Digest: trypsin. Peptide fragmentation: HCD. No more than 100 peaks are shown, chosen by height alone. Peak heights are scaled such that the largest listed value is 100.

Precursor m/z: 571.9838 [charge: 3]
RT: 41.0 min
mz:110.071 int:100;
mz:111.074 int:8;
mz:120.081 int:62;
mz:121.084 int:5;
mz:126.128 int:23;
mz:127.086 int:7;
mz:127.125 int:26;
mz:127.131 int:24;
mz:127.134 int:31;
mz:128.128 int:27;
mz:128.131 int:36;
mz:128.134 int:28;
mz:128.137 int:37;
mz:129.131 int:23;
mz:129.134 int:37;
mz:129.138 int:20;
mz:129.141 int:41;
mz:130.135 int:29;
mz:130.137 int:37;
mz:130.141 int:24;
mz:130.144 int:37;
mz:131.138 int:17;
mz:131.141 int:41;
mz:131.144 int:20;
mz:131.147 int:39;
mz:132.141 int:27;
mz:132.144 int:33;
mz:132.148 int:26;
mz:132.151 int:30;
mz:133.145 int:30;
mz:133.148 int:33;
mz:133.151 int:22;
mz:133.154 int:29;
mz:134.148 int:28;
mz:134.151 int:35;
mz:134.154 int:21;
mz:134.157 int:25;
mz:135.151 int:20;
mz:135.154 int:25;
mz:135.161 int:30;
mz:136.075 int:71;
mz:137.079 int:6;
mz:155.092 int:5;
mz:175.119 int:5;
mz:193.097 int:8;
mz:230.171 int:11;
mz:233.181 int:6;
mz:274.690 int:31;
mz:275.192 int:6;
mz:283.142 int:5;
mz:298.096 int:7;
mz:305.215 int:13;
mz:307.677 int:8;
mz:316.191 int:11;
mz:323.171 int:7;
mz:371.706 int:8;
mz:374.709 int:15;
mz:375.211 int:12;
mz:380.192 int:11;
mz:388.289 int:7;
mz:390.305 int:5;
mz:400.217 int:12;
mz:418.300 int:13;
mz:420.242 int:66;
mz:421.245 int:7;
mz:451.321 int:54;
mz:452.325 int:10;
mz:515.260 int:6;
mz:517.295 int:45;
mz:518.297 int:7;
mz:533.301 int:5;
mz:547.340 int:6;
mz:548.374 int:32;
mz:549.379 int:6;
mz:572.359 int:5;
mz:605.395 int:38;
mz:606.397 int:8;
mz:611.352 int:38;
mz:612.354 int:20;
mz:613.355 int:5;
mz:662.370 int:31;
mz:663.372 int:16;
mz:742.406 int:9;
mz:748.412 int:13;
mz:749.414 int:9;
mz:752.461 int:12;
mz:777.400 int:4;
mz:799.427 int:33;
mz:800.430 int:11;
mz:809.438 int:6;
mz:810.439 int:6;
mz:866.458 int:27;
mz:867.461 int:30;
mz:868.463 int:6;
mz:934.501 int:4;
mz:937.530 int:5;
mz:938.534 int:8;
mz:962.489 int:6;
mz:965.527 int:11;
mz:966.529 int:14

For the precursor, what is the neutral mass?
Computed: 1712.930 Da. Method: (m/z − 1.00728) × 3.

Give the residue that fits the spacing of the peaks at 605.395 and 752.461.
Gap of 147.066 observed, consistent with residue mass 147.068 for phenylalanine (F).

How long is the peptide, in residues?
10 residues long.

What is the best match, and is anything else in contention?
(tmtpro)-DPPQGYFGPK(tmtpro)
P(correct): 90%

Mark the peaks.
120.08 Imm-F | 121.08 Imm-F M+1 | 126.13 tag reporter | 127.13 tag reporter | 127.13 tag reporter | 127.13 tag reporter | 128.13 tag reporter | 128.13 tag reporter | 128.13 tag reporter | 128.14 tag reporter | 129.13 tag reporter | 129.13 tag reporter | 129.14 tag reporter | 129.14 tag reporter | 130.14 tag reporter | 130.14 tag reporter | 130.14 tag reporter | 130.14 tag reporter | 131.14 tag reporter | 131.14 tag reporter | 131.14 tag reporter | 131.15 tag reporter | 132.14 tag reporter | 132.14 tag reporter | 132.15 tag reporter | 132.15 tag reporter | 133.15 tag reporter | 133.15 tag reporter | 133.15 tag reporter | 133.15 tag reporter | 134.15 tag reporter | 134.15 tag reporter | 134.15 tag reporter | 134.16 tag reporter | 135.15 tag reporter | 135.15 tag reporter | 135.16 tag reporter | 136.08 Imm-Y | 137.08 Imm-Y M+1 | 274.69 y2²⁺ | 275.19 y2²⁺ M+1 | 283.14 internal PQG | 305.22 cleaved tag | 323.17 internal PPQ | 380.19 internal PPQG | 420.24 b1 | 421.25 b1 M+1 | 451.32 y1 | 452.33 y1 M+1 | 517.30 b2 | 518.30 b2 M+1 | 548.37 y2 | 549.38 y2 M+1 | 605.40 y3 | 606.40 y3 M+1 | 742.41 b4 | 752.46 y4 | 799.43 b5 | 800.43 b5 M+1 | 934.50 a6 | 962.49 b6

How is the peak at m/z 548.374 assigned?
m/z 548.374 is y2: the last 2 residues (PK), charge 1+.

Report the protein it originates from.
G patch domain-containing protein 8 (GPATCH8, Q9UKJ3), residues 1125 to 1134.

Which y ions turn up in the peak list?
y1, y2, y3 and y4.

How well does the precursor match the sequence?
m/z calculated: 571.9867. Resulting error: -5.1 ppm.